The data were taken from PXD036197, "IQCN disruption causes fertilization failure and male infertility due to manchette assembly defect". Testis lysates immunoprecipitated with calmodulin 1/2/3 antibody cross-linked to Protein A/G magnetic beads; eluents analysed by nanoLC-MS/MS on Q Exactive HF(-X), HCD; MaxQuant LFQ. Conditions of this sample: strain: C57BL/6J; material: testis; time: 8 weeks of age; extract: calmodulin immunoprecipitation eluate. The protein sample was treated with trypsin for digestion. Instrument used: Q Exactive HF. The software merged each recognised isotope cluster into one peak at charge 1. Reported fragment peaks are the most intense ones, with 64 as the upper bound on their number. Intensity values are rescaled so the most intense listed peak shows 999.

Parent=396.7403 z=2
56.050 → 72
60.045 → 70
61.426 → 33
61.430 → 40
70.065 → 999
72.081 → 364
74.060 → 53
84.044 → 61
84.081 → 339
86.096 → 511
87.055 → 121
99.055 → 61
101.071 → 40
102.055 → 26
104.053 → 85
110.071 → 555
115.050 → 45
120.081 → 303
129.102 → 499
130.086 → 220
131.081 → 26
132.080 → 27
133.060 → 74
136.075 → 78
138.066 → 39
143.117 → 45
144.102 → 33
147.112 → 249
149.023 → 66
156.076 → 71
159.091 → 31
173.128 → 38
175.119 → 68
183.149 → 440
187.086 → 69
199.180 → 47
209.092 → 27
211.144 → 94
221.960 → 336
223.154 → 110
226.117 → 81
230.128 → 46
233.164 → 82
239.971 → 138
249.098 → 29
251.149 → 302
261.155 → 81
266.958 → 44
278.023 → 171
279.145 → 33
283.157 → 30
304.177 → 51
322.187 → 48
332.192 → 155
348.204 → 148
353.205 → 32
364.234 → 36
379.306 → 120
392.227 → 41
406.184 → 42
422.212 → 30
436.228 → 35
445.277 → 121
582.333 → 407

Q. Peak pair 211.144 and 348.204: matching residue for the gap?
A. Observed difference: 137.060. Matching residue: histidine (H). Residue mass: 137.059.

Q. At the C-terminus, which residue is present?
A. Lysine [K].

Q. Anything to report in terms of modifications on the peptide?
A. No reportable modification.

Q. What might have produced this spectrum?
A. PLHLANK
How sure: 95%

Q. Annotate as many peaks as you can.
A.
* 70.07 = immonium P
* 84.08 = immonium K-NH3
* 86.10 = immonium L/I
* 87.06 = immonium N
* 110.07 = immonium H
* 129.10 = y1-H2O
* 130.09 = y1-NH3
* 147.11 = y1
* 183.15 = a2
* 211.14 = b2
* 223.15 = int. LH-CO
* 251.15 = int. LH
* 261.16 = y2
* 283.16 = y5-NH3 2+
* 322.19 = int. HLA
* 332.19 = y3
* 348.20 = b3
* 364.23 = int. LHL
* 436.23 = int. HLAN
* 445.28 = y4
* 582.33 = y5

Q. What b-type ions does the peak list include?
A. b2 and b3.

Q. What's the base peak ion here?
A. m/z 70.065 corresponds to immonium P, i.e. the immonium ion of proline.

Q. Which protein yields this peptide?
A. Protein disulfide-isomerase A3 (Pdia3, P27773), residues 208 to 214.

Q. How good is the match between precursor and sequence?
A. +0.9 ppm, based on a calculated m/z of 396.7400.